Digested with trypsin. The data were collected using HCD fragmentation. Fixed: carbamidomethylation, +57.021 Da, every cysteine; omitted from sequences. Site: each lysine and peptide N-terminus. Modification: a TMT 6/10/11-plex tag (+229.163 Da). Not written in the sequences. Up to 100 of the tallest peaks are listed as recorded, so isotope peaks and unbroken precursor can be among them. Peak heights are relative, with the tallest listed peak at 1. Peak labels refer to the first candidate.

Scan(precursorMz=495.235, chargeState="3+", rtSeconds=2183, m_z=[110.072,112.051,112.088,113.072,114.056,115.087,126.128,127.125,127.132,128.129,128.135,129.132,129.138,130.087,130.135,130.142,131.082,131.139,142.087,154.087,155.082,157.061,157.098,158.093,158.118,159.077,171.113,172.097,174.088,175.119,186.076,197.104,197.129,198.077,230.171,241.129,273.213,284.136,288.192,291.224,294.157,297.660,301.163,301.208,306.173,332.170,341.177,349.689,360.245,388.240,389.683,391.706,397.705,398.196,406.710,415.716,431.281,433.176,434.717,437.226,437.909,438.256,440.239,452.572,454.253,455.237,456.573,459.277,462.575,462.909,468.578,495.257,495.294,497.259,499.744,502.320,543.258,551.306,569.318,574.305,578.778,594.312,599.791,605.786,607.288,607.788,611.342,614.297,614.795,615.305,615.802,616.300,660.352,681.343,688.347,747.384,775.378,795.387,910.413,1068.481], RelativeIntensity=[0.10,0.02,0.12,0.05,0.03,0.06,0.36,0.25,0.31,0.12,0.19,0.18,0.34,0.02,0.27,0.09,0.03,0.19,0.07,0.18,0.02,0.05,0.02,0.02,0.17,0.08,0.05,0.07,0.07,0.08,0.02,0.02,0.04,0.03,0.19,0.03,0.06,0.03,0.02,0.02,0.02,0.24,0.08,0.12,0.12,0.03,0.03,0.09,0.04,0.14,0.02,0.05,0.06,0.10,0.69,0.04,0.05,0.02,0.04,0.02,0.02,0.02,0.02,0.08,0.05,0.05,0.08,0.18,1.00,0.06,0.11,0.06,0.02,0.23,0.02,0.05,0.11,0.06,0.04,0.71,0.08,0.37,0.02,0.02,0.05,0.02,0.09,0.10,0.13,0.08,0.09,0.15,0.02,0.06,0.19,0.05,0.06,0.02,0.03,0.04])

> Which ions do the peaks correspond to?
462.58 = prec-H3PO4 3+, 574.31 = b4, 406.71 = y8-H3PO4 2+, 126.13 = reporter, 129.14 = reporter, 127.13 = reporter, 130.14 = reporter, 127.13 = reporter, 131.14 = reporter, 128.14 = reporter, 688.35 = b5, 230.17 = whole tag, 129.13 = reporter, 459.28 = b3, 388.24 = b2, 301.21 = b1, 306.17 = y6-H3PO4 2+, 128.13 = reporter, 112.09 = imm(R-NH3), 543.26 = y11-H3PO4 2+, 130.14 = reporter, 349.69 = y7-H3PO4 2+, 611.34 = y6-H3PO4, 175.12 = y1, 301.16 = y3-H3PO4, 159.08 = internal SA, 273.21 = a1, 775.38 = b6, 462.91 = prec-H3PO4 3+ isotope, 747.38 = a6, 431.28 = a3, 360.25 = a2, 131.08 = internal SA-CO, 499.74 = y10-H3PO4 2+, 158.09 = y1-NH3, 660.35 = a5, 155.08 = internal PG

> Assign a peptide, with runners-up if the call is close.
- ASADNSPGRGS[Phospho]R	98%